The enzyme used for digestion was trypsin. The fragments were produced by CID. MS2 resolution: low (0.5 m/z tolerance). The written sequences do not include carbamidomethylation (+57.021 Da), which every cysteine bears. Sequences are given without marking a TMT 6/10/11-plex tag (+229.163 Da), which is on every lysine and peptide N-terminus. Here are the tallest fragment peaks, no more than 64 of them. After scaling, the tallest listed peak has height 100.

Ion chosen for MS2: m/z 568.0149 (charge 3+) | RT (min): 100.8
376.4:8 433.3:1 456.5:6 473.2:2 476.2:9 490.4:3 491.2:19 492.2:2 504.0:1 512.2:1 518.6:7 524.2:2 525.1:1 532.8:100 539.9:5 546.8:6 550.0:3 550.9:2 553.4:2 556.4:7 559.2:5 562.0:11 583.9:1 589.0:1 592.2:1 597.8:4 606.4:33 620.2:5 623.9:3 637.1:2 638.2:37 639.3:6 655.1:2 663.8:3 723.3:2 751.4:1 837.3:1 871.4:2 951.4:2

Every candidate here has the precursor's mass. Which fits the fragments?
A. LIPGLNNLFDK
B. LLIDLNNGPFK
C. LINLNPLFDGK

Answer: A

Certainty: very high
Identified fragments: 532.8: b8²⁺; 638.2: y3; 606.4: b9²⁺; 491.2: y2; 562.0: precursor-H2O³⁺; 476.2: b7²⁺; 546.8: y7²⁺; 639.3: y3+i; 620.2: y3-H2O; 490.4: y6²⁺; 663.8: b10²⁺; 623.9: y9²⁺; 492.2: y2+i